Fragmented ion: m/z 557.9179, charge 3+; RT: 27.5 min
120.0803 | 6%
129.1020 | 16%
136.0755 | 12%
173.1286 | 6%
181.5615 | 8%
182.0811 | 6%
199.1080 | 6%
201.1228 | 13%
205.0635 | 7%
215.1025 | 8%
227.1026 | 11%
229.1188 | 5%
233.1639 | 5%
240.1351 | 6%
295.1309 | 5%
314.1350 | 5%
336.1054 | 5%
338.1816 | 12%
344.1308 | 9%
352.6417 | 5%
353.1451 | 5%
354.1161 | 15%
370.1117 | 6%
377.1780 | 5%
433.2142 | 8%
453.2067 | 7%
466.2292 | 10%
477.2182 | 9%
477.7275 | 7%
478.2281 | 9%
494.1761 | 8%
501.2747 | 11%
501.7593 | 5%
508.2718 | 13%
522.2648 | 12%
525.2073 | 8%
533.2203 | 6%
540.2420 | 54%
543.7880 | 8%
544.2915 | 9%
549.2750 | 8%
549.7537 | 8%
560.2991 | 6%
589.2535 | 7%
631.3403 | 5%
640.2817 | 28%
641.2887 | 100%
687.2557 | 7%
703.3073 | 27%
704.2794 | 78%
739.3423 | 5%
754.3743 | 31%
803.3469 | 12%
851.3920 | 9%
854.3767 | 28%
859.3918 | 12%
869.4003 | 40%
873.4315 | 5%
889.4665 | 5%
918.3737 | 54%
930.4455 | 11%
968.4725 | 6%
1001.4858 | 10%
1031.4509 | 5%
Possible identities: {"RM[Oxidation]NNGDVDLTSDRY": "99%"}
Mods: oxidation on M2; Elemental formula: C66H106N22O27S; Calculated mass: 1670.7318 Da; Precursor error: +0.0 ppm; Explained intensity: 62%; Organism: Homo sapiens; Neutral mass: 1670.732 Da; Stretches of unproven order: R1-G5
Fragment assignments: y1 = 182.0811; y2 = 338.1816; y3 = 453.2067; y4 = 540.2420; y5 = 641.2887; y6 = 754.3743; y7 = 869.4003; y8 = 968.4725; b5 = 589.2535; b5++ = 295.1309; b6 = 704.2794; b6++ = 352.6417; b7 = 803.3469; b8 = 918.3737; b9 = 1031.4509; y7-H2O = 851.3920; b6-CH4SO = 640.2817; b6-NH3 = 687.2557; b6-NH3++ = 344.1308; b8-CH4SO = 854.3767; int(DL-CO) = 201.1228; int(DV) = 215.1025; int(DL) = 229.1188; Imm-Y = 136.0755

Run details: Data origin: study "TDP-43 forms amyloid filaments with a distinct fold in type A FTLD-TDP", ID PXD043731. The sample under study is from Homo sapiens. Digest: chymotrypsin. The mass spectrometer used was Orbitrap Eclipse, with HCD as the fragmentation method.